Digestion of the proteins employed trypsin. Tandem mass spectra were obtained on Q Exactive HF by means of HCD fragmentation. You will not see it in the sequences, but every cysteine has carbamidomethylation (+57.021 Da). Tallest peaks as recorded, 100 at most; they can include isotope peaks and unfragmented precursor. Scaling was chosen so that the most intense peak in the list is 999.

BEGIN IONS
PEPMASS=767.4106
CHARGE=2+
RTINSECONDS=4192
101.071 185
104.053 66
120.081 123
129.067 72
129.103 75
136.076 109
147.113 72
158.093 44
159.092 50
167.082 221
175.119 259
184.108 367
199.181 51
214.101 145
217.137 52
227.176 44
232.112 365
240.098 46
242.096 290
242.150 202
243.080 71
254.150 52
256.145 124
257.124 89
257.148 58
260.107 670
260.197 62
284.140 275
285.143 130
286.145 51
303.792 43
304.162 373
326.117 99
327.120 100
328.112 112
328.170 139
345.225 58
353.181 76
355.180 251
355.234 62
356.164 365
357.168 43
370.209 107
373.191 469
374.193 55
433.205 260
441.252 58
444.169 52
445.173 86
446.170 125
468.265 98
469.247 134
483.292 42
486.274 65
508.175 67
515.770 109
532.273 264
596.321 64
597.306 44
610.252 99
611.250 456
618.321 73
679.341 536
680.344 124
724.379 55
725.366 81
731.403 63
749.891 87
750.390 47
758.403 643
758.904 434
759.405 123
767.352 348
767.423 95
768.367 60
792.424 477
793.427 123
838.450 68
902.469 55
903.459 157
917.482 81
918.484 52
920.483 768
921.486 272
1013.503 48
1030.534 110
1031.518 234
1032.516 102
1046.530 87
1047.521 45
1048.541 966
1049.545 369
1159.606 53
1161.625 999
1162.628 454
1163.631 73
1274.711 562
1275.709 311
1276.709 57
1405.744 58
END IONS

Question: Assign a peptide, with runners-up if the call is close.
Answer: QMILQQLFVEER
Estimated probability: 99%

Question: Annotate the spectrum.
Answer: {"175.119": "y1", "304.162": "y2", "433.205": "y3", "532.273": "y4", "679.341": "y5", "792.424": "y6", "920.483": "y7", "1048.541": "y8", "1161.625": "y9", "1274.711": "y10", "1405.744": "y11", "260.107": "b2", "373.191": "b3", "486.274": "b4", "158.093": "y1-NH3", "902.469": "y7-H2O", "903.459": "y7-NH3", "1030.534": "y8-H2O", "1031.518": "y8-NH3", "515.770": "y8-H2O 2+", "242.096": "b2-H2O", "243.080": "b2-NH3", "355.180": "b3-H2O", "356.164": "b3-NH3", "468.265": "b4-H2O", "469.247": "b4-NH3", "596.321": "b5-H2O", "597.306": "b5-NH3", "724.379": "b6-H2O", "725.366": "b6-NH3", "838.450": "b7-NH3", "101.071": "a1", "232.112": "a2", "758.403": "p-H2O 2+", "199.181": "IL-CO internal", "227.176": "IL internal", "242.150": "LQ internal", "257.124": "QQ internal", "355.234": "ILQ internal", "370.209": "LQQ internal", "483.292": "ILQQ internal", "104.053": "imm(M)", "120.081": "imm(F)", "357.168": "b3-NH3 13C", "374.193": "b3 13C", "680.344": "y5 13C", "758.904": "p-H2O 2+ 13C", "759.405": "p-H2O 2+ 13C2", "793.427": "y6 13C", "921.486": "y7 13C", "1032.516": "y8-NH3 13C", "1049.545": "y8 13C", "1162.628": "y9 13C", "1163.631": "y9 13C2", "1275.709": "y10 13C", "1276.709": "y10 13C2"}

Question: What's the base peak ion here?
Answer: Identity of m/z 1161.625: y9 - the last 9 residues (LQQLFVEER), charge 1+.

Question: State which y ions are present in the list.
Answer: y1, y2, y3, y4, y5, y6, y7, y8, y9, y10 and y11.

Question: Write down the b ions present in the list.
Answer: b2, b3 and b4.

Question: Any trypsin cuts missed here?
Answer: There are none.